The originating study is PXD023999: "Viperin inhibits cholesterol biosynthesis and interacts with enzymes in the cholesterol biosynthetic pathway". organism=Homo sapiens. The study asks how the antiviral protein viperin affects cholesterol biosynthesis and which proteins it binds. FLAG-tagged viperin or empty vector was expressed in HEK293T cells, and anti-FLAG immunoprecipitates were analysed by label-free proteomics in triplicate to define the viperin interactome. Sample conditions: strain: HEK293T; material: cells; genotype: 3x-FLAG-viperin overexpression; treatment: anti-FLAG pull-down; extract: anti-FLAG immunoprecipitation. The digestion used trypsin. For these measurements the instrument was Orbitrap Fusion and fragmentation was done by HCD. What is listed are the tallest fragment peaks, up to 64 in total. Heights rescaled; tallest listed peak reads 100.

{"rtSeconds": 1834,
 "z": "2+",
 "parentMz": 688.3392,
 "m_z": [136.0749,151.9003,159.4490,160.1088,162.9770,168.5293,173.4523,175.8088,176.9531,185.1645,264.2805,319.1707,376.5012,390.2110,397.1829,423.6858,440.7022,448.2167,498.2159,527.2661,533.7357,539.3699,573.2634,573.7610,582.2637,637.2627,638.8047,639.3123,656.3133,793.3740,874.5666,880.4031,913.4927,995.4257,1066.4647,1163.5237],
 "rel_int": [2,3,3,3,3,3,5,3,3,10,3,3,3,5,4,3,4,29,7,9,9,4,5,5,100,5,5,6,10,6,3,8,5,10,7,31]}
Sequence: VLPADSHEHASGR
Assignment confidence: secure
Alternative assignments: n/a
Modified residues: none
Molecular formula: C57H90N20O20
Theoretical neutral mass: 1374.6640 Da
Cleavages seen: 10 of 12
Protein match: Patatin-like phospholipase domain-containing protein 2 (PNPLA2, Q96AD5)
Location: 101-113
Organism: Homo sapiens
Measured neutral mass: 1374.664 Da
Order taken from the database: S11-R13
Fragment annotation: a2 at 185.1645, y3 at 319.1707, y4 at 390.2110, y7++ at 397.1829, y8++ at 440.7022, y9++ at 498.2159, y5 at 527.2661, y10++ at 533.7357, y11-H2O++ at 573.2634, y11-NH3++ at 573.7610, y11++ at 582.2637, y12++ at 638.8047, y12++ isotope at 639.3123, y6 at 656.3133, y7 at 793.3740, y8 at 880.4031, y9 at 995.4257, y10 at 1066.4647, y11 at 1163.5237